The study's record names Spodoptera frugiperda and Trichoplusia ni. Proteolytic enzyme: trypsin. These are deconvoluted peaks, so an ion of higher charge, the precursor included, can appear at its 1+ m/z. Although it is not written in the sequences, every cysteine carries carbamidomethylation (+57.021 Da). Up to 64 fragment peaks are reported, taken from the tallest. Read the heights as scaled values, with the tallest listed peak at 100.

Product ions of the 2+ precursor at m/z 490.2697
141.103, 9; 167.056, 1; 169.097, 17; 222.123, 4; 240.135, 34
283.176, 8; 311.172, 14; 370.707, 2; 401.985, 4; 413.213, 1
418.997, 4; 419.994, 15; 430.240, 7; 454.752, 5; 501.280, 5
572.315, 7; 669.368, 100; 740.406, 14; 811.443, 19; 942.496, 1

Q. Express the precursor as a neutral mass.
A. It comes to 978.525 Da, via (m/z − 1.00728) × 2.

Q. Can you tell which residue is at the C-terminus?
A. Arginine (R)

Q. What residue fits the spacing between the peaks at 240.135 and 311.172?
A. The peaks are 71.037 apart, matching alanine (A) with residue mass 71.037.

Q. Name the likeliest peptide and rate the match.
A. APAAPAAPASR
Est. probability: 0.99

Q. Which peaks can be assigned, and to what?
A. 141.10 a2, 169.10 b2, 222.12 b3-H2O, 240.14 b3, 283.18 a4, 311.17 b4, 370.71 y8^2, 413.21 y4-NH3, 430.24 y4, 454.75 y10^2, 501.28 y5, 572.32 y6, 669.37 y7, 740.41 y8, 811.44 y9

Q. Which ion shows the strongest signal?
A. At m/z 669.368 the ion is y7, which denotes the last 7 residues (PAAPASR), charge 1+.

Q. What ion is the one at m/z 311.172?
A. m/z 311.172: b4, the first 4 residues (APAA), charge 1+.

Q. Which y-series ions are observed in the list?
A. y4, y5, y6, y7, y8, y9 and y10.

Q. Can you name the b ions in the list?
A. b2, b3 and b4.